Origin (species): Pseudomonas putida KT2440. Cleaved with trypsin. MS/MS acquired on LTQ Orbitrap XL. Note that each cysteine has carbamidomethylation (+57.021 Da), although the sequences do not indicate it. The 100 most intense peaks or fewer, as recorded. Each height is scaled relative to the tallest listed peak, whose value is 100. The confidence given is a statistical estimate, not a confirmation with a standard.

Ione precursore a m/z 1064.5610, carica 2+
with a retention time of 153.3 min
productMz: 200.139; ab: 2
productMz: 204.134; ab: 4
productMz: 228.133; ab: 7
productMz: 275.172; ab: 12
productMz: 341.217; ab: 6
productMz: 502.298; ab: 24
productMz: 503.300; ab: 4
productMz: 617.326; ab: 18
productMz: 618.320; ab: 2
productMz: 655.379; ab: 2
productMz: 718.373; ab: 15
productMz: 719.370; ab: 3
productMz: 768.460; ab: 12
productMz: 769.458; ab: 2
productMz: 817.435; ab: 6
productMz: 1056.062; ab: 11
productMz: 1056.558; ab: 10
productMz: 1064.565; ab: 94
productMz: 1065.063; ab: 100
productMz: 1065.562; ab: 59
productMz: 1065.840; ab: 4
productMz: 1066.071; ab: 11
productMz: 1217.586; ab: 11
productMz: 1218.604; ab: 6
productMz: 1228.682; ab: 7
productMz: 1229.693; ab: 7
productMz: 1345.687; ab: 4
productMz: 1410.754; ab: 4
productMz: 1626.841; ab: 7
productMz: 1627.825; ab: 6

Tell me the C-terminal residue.
That is lysine (K).

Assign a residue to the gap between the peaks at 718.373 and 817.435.
The gap amounts to 99.062; the matching residue is valine (V) at residue mass 99.068.

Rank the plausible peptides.
1. NLLSNLQKGDEVVTN(+0.98)GGIAGK (very high)

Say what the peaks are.
200.139 a2 | 204.134 y2 | 228.133 b2 | 275.172 y3 | 341.217 b3 | 502.298 y6 | 503.300 y6+i | 617.326 y7 | 655.379 b6 | 718.373 y8 | 719.370 y8+i | 817.435 y9 | 1056.062 prec-17^2 | 1056.558 prec-17^2+i | 1064.565 prec^2 | 1065.063 prec^2+i | 1065.562 prec^2+2i | 1066.071 prec^2+3i | 1217.586 y13 | 1345.687 y14 | 1410.754 b13 | 1626.841 b15

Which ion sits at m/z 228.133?
The signal at m/z 228.133 corresponds to b2, namely the first 2 residues (NL), charge 1+.

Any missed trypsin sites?
missed=1; after K8.